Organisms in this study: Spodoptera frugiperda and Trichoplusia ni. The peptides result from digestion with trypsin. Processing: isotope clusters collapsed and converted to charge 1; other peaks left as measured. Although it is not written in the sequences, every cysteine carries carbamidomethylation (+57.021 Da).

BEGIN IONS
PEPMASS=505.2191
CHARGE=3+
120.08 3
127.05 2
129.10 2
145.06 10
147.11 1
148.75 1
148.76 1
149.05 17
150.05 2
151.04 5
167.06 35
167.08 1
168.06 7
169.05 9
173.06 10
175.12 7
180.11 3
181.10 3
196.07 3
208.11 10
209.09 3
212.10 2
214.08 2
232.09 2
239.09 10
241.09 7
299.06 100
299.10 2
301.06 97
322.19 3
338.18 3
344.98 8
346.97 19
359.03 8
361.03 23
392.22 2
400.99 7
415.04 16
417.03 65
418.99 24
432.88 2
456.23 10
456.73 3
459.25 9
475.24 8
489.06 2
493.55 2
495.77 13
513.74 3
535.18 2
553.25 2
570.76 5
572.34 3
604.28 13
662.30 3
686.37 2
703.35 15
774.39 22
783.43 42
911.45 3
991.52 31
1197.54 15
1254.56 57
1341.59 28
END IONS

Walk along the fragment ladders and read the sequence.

In neutral form, the 3+ precursor at m/z 505.2191 has a mass of 1512.635 Da.

y series (read from the C-terminus; start 19.018, water plus a proton):
y1 175.12: +156.10 = R
y2 338.18: +163.06 = Y
y3 475.24: +137.06 = H
y4 604.28: +129.04 = E
y5 703.35: +99.07 = V
y6 774.39: +71.04 = A
y7 911.45: +137.06 = H
y 1197.54: +286.09 = a stretch of undetermined residues
y 1254.56: +57.02 = G
y 1341.59: +87.03 = S
Gap between the last y ion and the whole peptide (MH+): 172.05 = maybe D + G; order not shown

What the steps support is [172.05]SG[286.09]HAVEHYR; they leave the rest open.

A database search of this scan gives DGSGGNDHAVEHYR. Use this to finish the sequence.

DG weighs 172.048, for the gap of 172.05.
GND weighs 286.091, for the gap of 286.09.
Calculated mass 1512.634 Da; observed 1512.635 Da.

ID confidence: secure, 99%
Peak identities:
- 145.06: a2
- 173.06: b2
- 175.12: y1
- 232.09: a3
- 299.10: b4-H2O
- 338.18: y2
- 456.23: y7^2
- 475.24: y3
- 513.74: y8^2
- 570.76: y9^2
- 604.28: y4
- 662.30: y12-H2O^2
- 703.35: y5
- 774.39: y6
- 911.45: y7
- 1197.54: y10
- 1254.56: y11
- 1341.59: y12